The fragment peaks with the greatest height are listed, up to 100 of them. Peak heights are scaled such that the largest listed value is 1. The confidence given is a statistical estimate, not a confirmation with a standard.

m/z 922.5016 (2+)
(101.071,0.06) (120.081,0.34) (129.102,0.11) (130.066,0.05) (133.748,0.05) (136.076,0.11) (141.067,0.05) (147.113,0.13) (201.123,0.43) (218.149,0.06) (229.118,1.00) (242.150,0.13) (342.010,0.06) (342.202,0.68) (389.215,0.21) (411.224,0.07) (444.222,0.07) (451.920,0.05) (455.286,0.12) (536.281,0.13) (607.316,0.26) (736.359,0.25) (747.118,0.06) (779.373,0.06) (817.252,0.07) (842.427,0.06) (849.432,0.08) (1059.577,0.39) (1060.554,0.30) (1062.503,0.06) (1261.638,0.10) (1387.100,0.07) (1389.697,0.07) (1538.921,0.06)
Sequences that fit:
- DIILQSN(+0.98)PLLEAFGNAK (more likely than not, 80%)
- DIILQSNPLLEAFGNAK with an M+1 precursor (less likely, 5%)
The extra dalton could be deamidation or an isotope peak.
Neutral mass: 1842.989 Da
Peak assignments for the leading candidate: 101.071 imm Q; 120.081 imm F; 129.102 y1-18; 147.113 y1; 201.123 a2; 218.149 y2; 229.118 b2; 242.150 int(LQ); 342.202 b3; 389.215 y4; 455.286 b4; 536.281 y5; 607.316 y6; 736.359 y7; 1059.577 y10; 1261.638 y12; 1389.697 y13

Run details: The sample was obtained from Homo sapiens. Recorded for this sample: strain: primary erythroid progenitor (CFU-E) cells; material: whole cell lysate; clinical group: healthy donor; treatment: unstimulated, growth factor deprived; method: label-free LC-MS/MS, Q Exactive. Digest: trypsin. Fragmentation = HCD.